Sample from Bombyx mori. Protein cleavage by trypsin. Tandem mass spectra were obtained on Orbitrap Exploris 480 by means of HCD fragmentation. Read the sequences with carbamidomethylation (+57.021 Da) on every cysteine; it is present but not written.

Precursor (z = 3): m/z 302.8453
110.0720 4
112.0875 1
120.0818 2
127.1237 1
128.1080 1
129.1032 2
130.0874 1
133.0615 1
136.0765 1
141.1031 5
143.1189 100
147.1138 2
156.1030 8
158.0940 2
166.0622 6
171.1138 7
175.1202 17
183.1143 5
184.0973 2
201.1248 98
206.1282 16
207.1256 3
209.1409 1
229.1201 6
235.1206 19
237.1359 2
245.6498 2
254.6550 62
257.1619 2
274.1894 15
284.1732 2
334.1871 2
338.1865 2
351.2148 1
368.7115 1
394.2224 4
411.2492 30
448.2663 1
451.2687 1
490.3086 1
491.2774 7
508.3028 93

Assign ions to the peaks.
- 110.0720: Imm-H
- 112.0875: Imm-R-NH3
- 143.1189: a2
- 158.0940: y1-NH3
- 171.1138: b2
- 175.1202: y1
- 201.1248: LD-CO internal
- 206.1282: y3^2
- 207.1256: PH-CO internal
- 209.1409: HV-CO internal
- 229.1201: LD internal
- 235.1206: PH internal
- 237.1359: HV internal
- 254.6550: y4^2
- 257.1619: y2-NH3
- 274.1894: y2
- 334.1871: PHV internal
- 368.7115: y6^2
- 394.2224: y3-NH3
- 411.2492: y3
- 491.2774: y4-NH3
- 508.3028: y4

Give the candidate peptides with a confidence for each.
GLDIPHVR (confidence 0.99)

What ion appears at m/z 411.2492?
It is y3 at m/z 411.2492: the last 3 residues (HVR), charge 1+.

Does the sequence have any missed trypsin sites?
Missed sites: 0.